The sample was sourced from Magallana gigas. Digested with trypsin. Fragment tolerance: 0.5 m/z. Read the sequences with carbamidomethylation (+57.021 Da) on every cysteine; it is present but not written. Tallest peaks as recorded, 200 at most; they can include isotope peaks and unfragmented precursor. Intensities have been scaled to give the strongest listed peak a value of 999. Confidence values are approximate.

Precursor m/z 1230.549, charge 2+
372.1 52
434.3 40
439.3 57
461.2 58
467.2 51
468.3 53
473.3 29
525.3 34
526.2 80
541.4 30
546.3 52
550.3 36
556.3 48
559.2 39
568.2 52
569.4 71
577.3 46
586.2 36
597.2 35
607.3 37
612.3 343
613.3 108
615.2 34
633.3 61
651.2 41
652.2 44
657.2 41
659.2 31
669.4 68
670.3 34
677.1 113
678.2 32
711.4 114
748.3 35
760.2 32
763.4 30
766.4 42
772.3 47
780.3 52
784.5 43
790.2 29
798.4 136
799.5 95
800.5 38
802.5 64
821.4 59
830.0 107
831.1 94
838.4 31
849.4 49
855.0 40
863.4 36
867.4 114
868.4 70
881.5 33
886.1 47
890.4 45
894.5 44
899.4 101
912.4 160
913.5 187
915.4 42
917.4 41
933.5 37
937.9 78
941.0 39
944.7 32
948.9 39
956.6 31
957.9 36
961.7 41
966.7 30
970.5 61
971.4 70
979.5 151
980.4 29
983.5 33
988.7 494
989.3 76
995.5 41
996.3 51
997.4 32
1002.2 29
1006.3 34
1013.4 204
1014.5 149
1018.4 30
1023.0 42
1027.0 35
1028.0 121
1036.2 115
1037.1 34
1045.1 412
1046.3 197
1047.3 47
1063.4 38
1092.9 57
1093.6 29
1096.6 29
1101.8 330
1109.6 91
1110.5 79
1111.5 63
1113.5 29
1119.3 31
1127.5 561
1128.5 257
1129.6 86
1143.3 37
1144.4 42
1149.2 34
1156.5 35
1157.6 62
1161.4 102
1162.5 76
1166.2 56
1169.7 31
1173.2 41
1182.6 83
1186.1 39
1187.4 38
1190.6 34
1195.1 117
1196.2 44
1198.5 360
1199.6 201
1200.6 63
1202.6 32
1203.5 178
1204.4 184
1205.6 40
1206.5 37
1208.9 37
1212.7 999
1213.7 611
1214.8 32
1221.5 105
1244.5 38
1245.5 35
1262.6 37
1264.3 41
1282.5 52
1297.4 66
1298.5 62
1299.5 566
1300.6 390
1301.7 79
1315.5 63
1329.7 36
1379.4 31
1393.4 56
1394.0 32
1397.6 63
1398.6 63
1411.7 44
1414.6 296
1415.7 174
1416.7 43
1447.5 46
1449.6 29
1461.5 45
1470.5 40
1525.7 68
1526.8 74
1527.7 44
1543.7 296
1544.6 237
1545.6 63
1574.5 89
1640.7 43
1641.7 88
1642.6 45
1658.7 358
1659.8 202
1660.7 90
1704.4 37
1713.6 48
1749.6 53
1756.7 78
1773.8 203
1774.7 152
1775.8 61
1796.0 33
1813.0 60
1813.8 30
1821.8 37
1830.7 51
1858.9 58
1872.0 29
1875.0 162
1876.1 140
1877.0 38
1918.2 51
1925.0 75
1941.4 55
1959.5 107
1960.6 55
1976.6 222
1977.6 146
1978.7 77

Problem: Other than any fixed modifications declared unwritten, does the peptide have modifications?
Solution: Negative.

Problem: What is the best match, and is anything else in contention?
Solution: EEIITTDDEDTANTNSVSGSHPK (confident, 99%)

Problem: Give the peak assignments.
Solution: 372.1 -> b3 | 467.2 -> b4-H2O | 468.3 -> y4 | 525.3 -> y5 | 568.2 -> b5-H2O | 586.2 -> b5 | 612.3 -> y6 | 613.3 -> y6 13C | 711.4 -> y7 | 798.4 -> y8 | 830.0 -> y16²⁺ | 899.4 -> b8-H2O | 912.4 -> y9 | 917.4 -> b8 | 979.5 -> y19-H2O²⁺ | 988.7 -> y19²⁺ | 1013.4 -> y10 | 1014.5 -> y10 13C | 1018.4 -> a9 | 1045.1 -> y20²⁺ | 1101.8 -> y21²⁺ | 1127.5 -> y11 | 1128.5 -> y11 13C | 1143.3 -> b10-H2O | 1161.4 -> b10 | 1162.5 -> b10 13C | 1198.5 -> y12 | 1199.6 -> y12 13C | 1221.5 -> prec-H2O²⁺ | 1244.5 -> b11-H2O | 1245.5 -> b11-H2O 13C | 1299.5 -> y13 | 1300.6 -> y13 13C | 1315.5 -> b12-H2O | 1414.6 -> y14 | 1415.7 -> y14 13C | 1447.5 -> b13 | 1543.7 -> y15 | 1544.6 -> y15 13C | 1640.7 -> y16-H2O | 1641.7 -> y16-NH3 | 1642.6 -> y16-NH3 13C | 1658.7 -> y16 | 1659.8 -> y16 13C | 1749.6 -> b16 | 1773.8 -> y17 | 1774.7 -> y17 13C | 1830.7 -> b17-H2O

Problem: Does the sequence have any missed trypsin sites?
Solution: There are none.

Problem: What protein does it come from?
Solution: Apextrin C-terminal domain-containing protein (CGI_10002913, K1Q5H3), residues 149 to 171.